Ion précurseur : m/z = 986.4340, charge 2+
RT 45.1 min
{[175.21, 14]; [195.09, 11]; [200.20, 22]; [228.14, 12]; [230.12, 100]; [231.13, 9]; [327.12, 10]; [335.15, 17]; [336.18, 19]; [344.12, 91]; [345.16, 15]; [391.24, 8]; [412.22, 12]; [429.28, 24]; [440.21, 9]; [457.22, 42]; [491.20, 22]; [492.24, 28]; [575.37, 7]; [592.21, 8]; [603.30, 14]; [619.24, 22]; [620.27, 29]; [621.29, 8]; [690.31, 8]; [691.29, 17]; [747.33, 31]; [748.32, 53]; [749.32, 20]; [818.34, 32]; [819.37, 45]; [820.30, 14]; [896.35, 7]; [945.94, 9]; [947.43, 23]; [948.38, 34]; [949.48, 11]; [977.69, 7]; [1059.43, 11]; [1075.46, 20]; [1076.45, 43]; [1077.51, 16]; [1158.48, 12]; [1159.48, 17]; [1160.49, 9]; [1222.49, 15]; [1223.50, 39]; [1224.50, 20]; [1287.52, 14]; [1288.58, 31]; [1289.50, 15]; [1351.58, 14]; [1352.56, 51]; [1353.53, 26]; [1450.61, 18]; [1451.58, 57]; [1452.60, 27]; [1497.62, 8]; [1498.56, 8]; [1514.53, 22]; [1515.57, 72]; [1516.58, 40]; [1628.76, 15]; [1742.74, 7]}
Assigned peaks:
- 175.21: y1
- 230.12: b2
- 327.12: b3-NH3
- 335.15: y2
- 344.12: b3
- 429.28: a4
- 440.21: b4-NH3
- 457.22: b4
- 491.20: y4
- 592.21: a5
- 603.30: b5-NH3
- 620.27: y5 or b5
- 691.29: y6
- 748.32: y7
- 749.32: b6
- 819.37: y8
- 820.30: y8 13C
- 896.35: b7
- 948.38: y9
- 949.48: y9 13C
- 977.69: precursor-H2O^2+
- 1059.43: y10-NH3
- 1076.45: y10
- 1077.51: y10 13C
- 1223.50: y11
- 1352.56: y12
- 1353.53: y12 13C
- 1497.62: y13-H2O
- 1515.57: y13
- 1516.58: y13 13C
- 1628.76: y14
- 1742.74: y15
Interpretation: TQNIYEM(ox)QEAGAQ(deam)GVC(cam)R
Assignment confidence: tentative, 50%
Not ruled out: TQNIYEM(ox)Q(deam)EAGAQGVC(cam)R (doubtful, 25%)

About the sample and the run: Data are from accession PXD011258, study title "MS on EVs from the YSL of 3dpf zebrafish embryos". Species: Danio rerio. Conditions of this sample: material: extracellular vesicles. The peptides result from digestion with trypsin. Acquisition details: instrument LTQ Orbitrap, fragmentation HCD. Fragments were measured at unit resolution, so match them within 0.5 m/z.